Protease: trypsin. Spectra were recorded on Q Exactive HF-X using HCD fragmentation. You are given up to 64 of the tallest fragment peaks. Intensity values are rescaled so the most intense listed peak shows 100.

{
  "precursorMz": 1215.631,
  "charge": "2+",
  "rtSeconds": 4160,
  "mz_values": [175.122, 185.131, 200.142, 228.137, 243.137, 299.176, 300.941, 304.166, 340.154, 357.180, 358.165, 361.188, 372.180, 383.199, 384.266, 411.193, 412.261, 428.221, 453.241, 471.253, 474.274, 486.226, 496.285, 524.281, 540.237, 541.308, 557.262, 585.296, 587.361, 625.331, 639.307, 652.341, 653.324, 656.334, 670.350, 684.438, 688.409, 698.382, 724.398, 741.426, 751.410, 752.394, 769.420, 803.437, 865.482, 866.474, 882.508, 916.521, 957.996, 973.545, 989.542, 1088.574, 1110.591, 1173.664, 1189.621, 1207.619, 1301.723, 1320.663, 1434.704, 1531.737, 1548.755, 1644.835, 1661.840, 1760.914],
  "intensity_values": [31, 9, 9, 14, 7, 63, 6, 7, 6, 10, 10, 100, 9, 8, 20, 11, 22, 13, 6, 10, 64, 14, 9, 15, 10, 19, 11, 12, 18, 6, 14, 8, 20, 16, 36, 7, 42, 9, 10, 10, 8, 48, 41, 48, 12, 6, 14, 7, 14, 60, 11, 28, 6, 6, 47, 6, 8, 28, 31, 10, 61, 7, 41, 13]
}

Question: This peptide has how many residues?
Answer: 22 amino acid residues.

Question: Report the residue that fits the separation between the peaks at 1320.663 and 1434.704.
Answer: Difference 114.041, in line with asparagine (N) (residue mass 114.043).

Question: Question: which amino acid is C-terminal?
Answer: Arginine, R.

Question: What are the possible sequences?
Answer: LANLEEVINNMTDGIDTIIGER
Match confidence: 99%

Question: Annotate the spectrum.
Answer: {"175.122": "y(1)", "304.166": "y(2)", "361.188": "y(3)", "474.274": "y(4)", "587.361": "y(5)", "688.409": "y(6)", "803.437": "y(7)", "916.521": "y(8)", "973.545": "y(9)", "1088.574": "y(10)", "1189.621": "y(11)", "1320.663": "y(12)", "1434.704": "y(13)", "1548.755": "y(14)", "1661.840": "y(15)", "1760.914": "y(16)", "185.131": "b(2)", "299.176": "b(3)", "412.261": "b(4)", "541.308": "b(5)", "670.350": "b(6)", "769.420": "b(7)", "882.508": "b(8)", "1110.591": "b(10)", "1531.737": "y(14)-NH3", "524.281": "b(5)-NH3", "652.341": "b(6)-H2O", "653.324": "b(6)-NH3", "751.410": "b(7)-H2O", "752.394": "b(7)-NH3", "865.482": "b(8)-NH3", "384.266": "a(4)", "741.426": "a(7)", "200.142": "internal NL-CO", "228.137": "internal NL", "243.137": "internal LE", "340.154": "internal EEV-H2O", "357.180": "internal NLE", "358.165": "internal EEV", "372.180": "internal LEE", "428.221": "internal ANLE", "471.253": "internal LEEV", "486.226": "internal NLEE"}

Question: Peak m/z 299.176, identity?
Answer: m/z 299.176 is assigned as b(3), that is, the first 3 residues (LAN), charge 1+.

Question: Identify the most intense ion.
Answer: m/z 361.188 is due to y(3), that is, the last 3 residues (GER), charge 1+.

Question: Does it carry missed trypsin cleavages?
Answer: No site was missed.